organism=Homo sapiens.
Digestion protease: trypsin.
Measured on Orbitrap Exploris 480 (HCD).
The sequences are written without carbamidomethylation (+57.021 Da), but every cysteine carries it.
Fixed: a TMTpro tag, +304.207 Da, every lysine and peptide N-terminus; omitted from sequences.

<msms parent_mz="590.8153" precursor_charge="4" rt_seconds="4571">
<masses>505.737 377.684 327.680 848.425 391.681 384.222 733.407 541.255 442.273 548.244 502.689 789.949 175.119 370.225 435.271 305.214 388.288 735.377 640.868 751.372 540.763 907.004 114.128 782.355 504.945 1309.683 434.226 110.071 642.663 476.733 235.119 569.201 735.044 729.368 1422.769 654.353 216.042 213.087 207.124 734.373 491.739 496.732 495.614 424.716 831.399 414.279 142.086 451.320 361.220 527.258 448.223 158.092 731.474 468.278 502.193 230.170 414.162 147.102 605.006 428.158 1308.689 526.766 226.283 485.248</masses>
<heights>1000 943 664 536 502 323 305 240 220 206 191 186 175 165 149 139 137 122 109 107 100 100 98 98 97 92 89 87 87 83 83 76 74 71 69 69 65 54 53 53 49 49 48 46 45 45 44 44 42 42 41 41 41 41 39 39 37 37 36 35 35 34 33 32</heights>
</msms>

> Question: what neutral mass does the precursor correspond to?
Neutral mass: 2359.232 Da; formula: (m/z − 1.00728) × 4.

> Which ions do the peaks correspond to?
ion	m/z
y1	175.119
y3	435.271
y7	751.372
y8	848.425
y8++	424.716
y9++	640.868
y11++	733.407
y12++	789.949
y14++	907.004
y14+++	605.006
b1	548.244
b3	782.355
b3++	391.681
b4++	448.223
b5++	476.733
b6++	540.763
b7+++	504.945
b12+++	642.663
y1-NH3	158.092
y8-NH3	831.399
int PGGSD	414.162
int LGQK	731.474
imm. H	110.071
imm. Y(ph)	216.042
whole tag	305.214

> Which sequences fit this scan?
Y(ph)PHLGQKPGGSDFLR
How sure: 0.99